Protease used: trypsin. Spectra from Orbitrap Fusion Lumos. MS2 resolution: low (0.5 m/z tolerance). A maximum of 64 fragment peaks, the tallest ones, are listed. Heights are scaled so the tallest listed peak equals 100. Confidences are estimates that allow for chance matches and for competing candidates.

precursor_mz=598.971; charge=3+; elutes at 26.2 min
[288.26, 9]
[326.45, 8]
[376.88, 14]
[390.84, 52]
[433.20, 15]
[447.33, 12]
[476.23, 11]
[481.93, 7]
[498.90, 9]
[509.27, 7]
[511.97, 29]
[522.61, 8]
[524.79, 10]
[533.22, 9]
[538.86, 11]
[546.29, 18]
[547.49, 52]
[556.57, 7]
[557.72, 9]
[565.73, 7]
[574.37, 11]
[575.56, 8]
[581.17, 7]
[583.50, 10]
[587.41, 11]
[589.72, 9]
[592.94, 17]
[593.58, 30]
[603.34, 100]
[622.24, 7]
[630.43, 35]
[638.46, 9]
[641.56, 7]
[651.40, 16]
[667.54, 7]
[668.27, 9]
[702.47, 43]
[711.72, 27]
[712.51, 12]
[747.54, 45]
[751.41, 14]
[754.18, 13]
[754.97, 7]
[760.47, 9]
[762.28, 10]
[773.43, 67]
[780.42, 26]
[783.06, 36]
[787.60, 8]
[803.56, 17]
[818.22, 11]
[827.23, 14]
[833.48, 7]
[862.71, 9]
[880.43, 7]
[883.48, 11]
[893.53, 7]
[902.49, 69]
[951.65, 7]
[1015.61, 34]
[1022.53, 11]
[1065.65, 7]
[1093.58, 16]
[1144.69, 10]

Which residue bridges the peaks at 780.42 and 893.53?
A difference of 113.11 is observed; it matches leucine or isoleucine (L/I), residue mass 113.08.

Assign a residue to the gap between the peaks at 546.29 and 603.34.
The observed gap, 57.05, agrees with the residue mass of glycine (G), 57.02.

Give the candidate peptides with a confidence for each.
AAEKNHEIEAVGEELR
Conf.: very strong

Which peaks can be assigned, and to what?
288.26 [y2]; 326.45 [b6(2+)]; 390.84 [b7(2+)]; 447.33 [b8(2+)]; 511.97 [b9(2+)]; 546.29 [y4]; 547.49 [b10(2+)]; 603.34 [y5]; 641.56 [y11(2+)]; 651.40 [b6]; 702.47 [y6]; 773.43 [y7]; 780.42 [b7]; 827.23 [y14(2+)]; 862.71 [y15(2+)]; 893.53 [b8]; 902.49 [y8]; 1015.61 [y9]; 1022.53 [b9]; 1093.58 [b10]; 1144.69 [y10]

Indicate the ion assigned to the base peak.
Identity of m/z 603.34: y5 - the last 5 residues (GEELR), charge 1+.

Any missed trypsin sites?
1, C-terminal to K4.